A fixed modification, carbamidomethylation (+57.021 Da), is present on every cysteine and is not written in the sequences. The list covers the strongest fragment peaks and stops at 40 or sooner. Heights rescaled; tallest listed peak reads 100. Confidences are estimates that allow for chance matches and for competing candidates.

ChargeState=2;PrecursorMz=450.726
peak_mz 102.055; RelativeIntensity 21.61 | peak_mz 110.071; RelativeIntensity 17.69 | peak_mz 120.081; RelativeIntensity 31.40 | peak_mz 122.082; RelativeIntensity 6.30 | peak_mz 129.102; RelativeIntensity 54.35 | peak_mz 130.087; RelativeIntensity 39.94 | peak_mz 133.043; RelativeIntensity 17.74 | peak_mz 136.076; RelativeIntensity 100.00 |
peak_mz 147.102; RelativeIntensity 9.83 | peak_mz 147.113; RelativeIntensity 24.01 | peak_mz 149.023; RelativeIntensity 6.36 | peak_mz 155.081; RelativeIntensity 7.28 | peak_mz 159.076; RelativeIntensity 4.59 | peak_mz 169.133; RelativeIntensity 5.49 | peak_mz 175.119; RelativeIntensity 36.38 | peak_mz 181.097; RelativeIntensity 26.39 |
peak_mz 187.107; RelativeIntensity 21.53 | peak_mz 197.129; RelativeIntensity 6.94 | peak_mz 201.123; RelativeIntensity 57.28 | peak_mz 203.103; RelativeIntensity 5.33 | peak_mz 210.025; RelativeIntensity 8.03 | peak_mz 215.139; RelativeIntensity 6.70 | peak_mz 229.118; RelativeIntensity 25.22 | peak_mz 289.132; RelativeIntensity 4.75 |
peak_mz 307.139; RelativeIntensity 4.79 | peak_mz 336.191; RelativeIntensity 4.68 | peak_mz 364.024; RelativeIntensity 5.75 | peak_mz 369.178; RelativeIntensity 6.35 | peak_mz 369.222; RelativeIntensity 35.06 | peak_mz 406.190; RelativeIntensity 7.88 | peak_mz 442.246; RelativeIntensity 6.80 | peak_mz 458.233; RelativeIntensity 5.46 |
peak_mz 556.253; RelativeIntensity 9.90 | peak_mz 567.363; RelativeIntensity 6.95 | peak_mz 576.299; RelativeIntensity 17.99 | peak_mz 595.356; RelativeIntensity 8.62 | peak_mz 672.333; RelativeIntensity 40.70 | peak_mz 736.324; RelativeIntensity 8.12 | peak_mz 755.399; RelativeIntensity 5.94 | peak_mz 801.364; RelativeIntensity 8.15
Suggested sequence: VESSEPPR
Estimated probability: 90%
Monoisotopic mass: 899.4349 Da | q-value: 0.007 | Stretches of unproven order: S3-E5
Fragment assignments:
175.119  y(1) +R
369.222  y(3) +PP
672.333  y(6) +SSE
801.364  y(7) +E
229.118  b(2) +VE
201.123  a(2)
102.055  Imm-E

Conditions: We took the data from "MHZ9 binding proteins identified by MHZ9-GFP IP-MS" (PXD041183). The sample was obtained from Oryza sativa. Recorded for this sample: material: etiolated seedlings; treatment: ethylene; dose: 10 μL/L; time: 8 h ethylene, 2-day-old seedlings; extract: GFP-Trap immunoprecipitation. Protein digestion was performed with trypsin. The instrument used was Q Exactive.